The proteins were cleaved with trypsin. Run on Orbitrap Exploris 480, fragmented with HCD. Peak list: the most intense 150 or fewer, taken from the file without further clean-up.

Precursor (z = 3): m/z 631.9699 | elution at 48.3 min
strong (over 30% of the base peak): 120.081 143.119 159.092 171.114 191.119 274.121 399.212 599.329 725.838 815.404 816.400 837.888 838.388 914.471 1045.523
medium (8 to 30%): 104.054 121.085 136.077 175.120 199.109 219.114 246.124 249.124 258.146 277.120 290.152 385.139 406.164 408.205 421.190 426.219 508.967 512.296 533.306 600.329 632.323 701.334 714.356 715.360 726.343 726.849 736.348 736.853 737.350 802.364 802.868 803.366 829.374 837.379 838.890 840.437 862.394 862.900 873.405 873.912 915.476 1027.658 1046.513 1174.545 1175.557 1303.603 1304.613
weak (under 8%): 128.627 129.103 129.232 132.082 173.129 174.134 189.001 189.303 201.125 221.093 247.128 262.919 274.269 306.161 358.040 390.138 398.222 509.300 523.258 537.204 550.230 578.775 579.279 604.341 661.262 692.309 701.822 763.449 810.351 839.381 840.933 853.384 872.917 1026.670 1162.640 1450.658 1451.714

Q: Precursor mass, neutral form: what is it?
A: 1892.888 Da, found by subtracting 1.00728 from the m/z and multiplying the difference by 3.

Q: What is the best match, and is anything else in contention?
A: GLSWFEEMVTDSISHR
Conf.: confident

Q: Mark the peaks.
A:
120.081 → F immonium
143.119 → a2
815.404 → y7
914.471 → y8
599.329 → y5
725.838 → y12++
274.121 → int(SW)
1045.523 → y9
171.114 → b2
399.212 → y3
159.092 → W immonium
406.164 → int(FEE)
246.124 → int(SW-CO)
714.356 → y6
277.120 → int(FE)
915.476 → y8 M+1
726.343 → y12++ M+1
1303.603 → y11
862.900 → y14++ M+1
175.120 → y1
862.394 → y14++
715.360 → y6 M+1
104.054 → M immonium
121.085 → F immonium M+1
512.296 → y4
408.205 → y7++
426.219 → b4-H2O
1304.613 → y11 M+1
600.329 → y5 M+1
258.146 → b3
421.190 → int(SWF)
726.849 → y12++ M+2
249.124 → int(FE-CO)
579.279 → y10-H2O++ M+1
550.230 → int(SWFE)
247.128 → int(SW-CO) M+1
1450.658 → y12
173.129 → int(LS-CO)
523.258 → y9++
537.204 → int(FEEM)
853.384 → y14-H2O++
578.775 → y10-H2O++
201.125 → int(LS)

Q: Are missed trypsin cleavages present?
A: No missed cleavages.